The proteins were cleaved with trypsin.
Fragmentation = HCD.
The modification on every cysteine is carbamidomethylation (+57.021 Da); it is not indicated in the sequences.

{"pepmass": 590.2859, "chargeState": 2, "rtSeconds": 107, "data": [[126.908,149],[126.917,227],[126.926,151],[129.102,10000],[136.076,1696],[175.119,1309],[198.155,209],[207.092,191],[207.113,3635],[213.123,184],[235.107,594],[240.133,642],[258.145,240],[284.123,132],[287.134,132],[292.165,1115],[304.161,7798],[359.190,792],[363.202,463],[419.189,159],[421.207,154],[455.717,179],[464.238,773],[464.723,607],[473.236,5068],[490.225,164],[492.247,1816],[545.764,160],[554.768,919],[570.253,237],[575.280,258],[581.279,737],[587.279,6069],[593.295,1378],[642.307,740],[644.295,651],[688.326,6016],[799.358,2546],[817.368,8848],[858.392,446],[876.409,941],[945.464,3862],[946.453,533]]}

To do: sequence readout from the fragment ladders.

Precursor neutral mass is 1178.557 Da (m/z 590.2859, charge state 2+).

The y-ion series, read from the C-terminus, with a start of 19.018 (water plus a proton):
y1 175.119: +156.101 = R
y2 304.161: +129.042 = E
y3 419.189: +115.028 = D
y4 490.225: +71.036 = A
y5 587.279: +97.054 = P
y6 688.326: +101.047 = T
y7 817.368: +129.042 = E
y8 945.464: +128.096 = K
Interval from the last y ion to the full peptide (MH+): 234.10 = a gap (could be A + Y, or F + S, or H + P, in either order)

Beginning at a proton (1.007), read the b ions from the N-terminus:
b2 235.107: +234.100 = a gap (could be A + Y, or F + S, or H + P, in either order)
b3 363.202: +128.095 = K
b4 492.247: +129.045 = E
b5 593.295: +101.048 = T
b 876.409: +283.114 = a gap (could be P + W, in either order)
(MH+ - H2O) less the final b ion: 285.14 = a gap (could be E + R, or V + W, in either order)

Putting the steps together: <gap 234.100>KETPADER. This is not a full sequence.

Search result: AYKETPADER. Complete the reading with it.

The gap of 234.100 is AY, calculated 234.100.
Total: 1178.557 Da calculated, 1178.557 Da from the precursor.

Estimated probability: 99%
Interpreted peaks: 136.076 -> immonium Y | 175.119 -> y1+ | 207.113 -> a2+ | 235.107 -> b2+ | 240.133 -> internal-KE-H2O | 258.145 -> internal-KE | 284.123 -> internal-PAD | 287.134 -> y2-NH3+ | 292.165 -> internal-YK | 304.161 -> y2+ | 359.190 -> internal-KET | 363.202 -> b3+ | 419.189 -> y3+ | 421.207 -> internal-YKE | 464.723 -> y8-NH3++ | 473.236 -> y8++ | 490.225 -> y4+ | 492.247 -> b4+ | 545.764 -> y9-H2O++ | 554.768 -> y9++ | 570.253 -> y5-NH3+ | 575.280 -> b5-H2O+ | 581.279 -> precursor-H2O++ | 587.279 -> y5+ | 593.295 -> b5+ | 688.326 -> y6+ | 799.358 -> y7-H2O+ | 817.368 -> y7+ | 858.392 -> b8-H2O+ | 876.409 -> b8+ | 945.464 -> y8+